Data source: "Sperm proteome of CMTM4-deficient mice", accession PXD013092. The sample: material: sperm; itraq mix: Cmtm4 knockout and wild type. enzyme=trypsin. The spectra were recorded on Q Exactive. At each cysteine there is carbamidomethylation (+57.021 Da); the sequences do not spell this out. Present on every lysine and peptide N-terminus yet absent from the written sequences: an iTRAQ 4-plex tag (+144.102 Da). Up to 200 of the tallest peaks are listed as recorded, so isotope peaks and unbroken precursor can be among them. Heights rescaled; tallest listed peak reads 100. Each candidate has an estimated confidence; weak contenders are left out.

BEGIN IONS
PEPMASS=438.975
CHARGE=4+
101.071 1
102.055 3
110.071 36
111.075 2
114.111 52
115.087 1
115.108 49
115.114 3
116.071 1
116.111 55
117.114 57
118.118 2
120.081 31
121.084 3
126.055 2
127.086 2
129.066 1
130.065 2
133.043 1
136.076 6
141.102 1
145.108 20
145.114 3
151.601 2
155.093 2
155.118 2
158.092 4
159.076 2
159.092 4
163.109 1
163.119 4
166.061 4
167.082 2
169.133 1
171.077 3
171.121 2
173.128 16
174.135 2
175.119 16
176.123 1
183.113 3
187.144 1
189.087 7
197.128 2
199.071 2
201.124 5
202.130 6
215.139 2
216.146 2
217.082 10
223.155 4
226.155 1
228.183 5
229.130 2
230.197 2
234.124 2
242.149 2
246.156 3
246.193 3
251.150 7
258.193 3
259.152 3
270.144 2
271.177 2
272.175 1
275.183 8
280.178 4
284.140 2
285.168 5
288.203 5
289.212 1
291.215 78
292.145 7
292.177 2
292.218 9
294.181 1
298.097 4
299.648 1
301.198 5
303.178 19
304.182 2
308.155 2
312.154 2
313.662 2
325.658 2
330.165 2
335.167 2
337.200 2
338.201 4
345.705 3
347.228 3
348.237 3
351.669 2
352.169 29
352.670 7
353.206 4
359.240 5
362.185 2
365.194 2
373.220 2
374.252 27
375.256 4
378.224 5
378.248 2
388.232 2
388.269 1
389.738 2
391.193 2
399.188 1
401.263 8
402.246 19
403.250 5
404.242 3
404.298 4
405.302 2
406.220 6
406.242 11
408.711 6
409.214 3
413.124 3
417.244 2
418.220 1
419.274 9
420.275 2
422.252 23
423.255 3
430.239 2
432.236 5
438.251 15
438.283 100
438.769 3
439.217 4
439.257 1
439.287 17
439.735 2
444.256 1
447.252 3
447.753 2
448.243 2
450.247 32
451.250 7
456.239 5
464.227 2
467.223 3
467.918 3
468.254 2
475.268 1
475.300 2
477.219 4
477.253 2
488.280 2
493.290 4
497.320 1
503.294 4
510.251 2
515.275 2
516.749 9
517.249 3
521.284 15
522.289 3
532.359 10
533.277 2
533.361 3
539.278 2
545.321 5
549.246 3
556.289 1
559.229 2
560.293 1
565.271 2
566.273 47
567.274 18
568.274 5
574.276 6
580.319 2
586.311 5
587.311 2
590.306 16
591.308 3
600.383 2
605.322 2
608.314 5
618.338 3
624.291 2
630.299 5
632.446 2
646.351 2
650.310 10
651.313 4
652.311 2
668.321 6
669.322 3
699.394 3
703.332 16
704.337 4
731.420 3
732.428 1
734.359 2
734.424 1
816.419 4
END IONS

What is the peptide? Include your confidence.
1. GTFASLSELHCDK (confidence 99%)

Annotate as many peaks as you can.
291.215 -> y1, 117.114 -> tag reporter, 116.111 -> tag reporter, 114.111 -> tag reporter, 115.108 -> tag reporter, 566.273 -> y3, 110.071 -> imm. H, 450.247 -> b3, 120.081 -> imm. F, 352.169 -> y4++, 422.252 -> a3, 145.108 -> intact tag, 303.178 -> b2, 567.274 -> y3 13C, 703.332 -> y4, 173.128 -> internal SL-CO, 590.306 -> b5-H2O, 521.284 -> b4, 406.242 -> y2, 217.082 -> internal SE, 516.749 -> y7++, 292.218 -> y1 13C, 275.183 -> a2, 251.150 -> internal LH, 189.087 -> internal SE-CO, 451.250 -> b3 13C, 352.670 -> y4++ 13C, 408.711 -> y5++, 202.130 -> b1, 285.168 -> b2-H2O, 201.124 -> internal SL, 432.236 -> b3-H2O, 608.314 -> b5, 568.274 -> y3 13C2, 298.097 -> internal HC, 704.337 -> y4 13C, 223.155 -> internal LH-CO, 493.290 -> a4, 816.419 -> y5, 522.289 -> b4 13C, 591.308 -> b5-H2O 13C, 102.055 -> imm. E, 423.255 -> a3 13C, 121.084 -> imm. F 13C, 549.246 -> y3-NH3, 413.124 -> internal HCD, 115.114 -> tag reporter, 467.223 -> internal SELH, 183.113 -> internal SL-H2O, 517.249 -> y7++ 13C, 409.214 -> y5++ 13C, 464.227 -> y6-H2O++, 118.118 -> tag reporter 13C, 312.154 -> internal LSE-H2O, 199.071 -> internal SE-H2O, 330.165 -> internal LSE, 174.135 -> a1, 159.076 -> internal AS, 388.232 -> y2-H2O, 580.319 -> a5, 111.075 -> imm. H 13C, 304.182 -> b2 13C, 133.043 -> imm. C(cam)

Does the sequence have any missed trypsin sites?
Zero missed sites.

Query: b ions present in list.
b1, b2, b3, b4 and b5.